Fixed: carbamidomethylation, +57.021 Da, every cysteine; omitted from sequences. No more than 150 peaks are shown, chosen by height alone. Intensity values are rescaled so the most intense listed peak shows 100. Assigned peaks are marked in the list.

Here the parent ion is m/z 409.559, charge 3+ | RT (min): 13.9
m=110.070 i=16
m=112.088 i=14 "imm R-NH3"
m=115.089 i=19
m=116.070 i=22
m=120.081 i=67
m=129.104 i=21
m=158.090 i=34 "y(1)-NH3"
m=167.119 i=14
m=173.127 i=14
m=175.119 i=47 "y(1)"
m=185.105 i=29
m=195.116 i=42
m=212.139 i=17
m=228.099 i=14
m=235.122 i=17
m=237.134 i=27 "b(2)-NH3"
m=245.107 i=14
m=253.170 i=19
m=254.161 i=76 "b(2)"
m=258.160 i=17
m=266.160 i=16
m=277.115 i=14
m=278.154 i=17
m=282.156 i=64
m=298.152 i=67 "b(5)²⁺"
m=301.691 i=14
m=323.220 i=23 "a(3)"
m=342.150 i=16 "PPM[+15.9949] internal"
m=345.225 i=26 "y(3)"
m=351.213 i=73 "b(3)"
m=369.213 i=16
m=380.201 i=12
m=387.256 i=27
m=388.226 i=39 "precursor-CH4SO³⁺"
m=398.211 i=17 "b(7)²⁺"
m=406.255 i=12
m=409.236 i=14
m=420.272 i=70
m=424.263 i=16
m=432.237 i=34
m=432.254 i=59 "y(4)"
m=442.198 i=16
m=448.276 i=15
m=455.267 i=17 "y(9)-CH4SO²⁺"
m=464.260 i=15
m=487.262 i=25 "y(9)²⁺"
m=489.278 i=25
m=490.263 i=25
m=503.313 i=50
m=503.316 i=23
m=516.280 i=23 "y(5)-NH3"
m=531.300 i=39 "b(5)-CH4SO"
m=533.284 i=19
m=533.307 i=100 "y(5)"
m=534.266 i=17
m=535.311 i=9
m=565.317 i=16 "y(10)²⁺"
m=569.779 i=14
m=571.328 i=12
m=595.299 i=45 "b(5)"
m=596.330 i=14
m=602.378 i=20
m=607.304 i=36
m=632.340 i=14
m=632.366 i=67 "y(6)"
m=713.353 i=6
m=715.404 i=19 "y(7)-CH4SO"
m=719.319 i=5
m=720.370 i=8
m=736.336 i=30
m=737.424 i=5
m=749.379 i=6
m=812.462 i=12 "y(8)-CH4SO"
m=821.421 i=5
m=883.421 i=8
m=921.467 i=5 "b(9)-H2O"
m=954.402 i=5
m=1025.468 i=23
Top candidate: PRPPM[+15.9949]VTSGLR [near certain]
Matched intensity: 45% | Bonds covered: 8 of 10 | Peptide ends: one end was not made by the enzyme

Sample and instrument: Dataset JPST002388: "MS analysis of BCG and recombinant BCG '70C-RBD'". Peptides were generated by digestion with trypsin. The instrument used was TripleTOF 5600.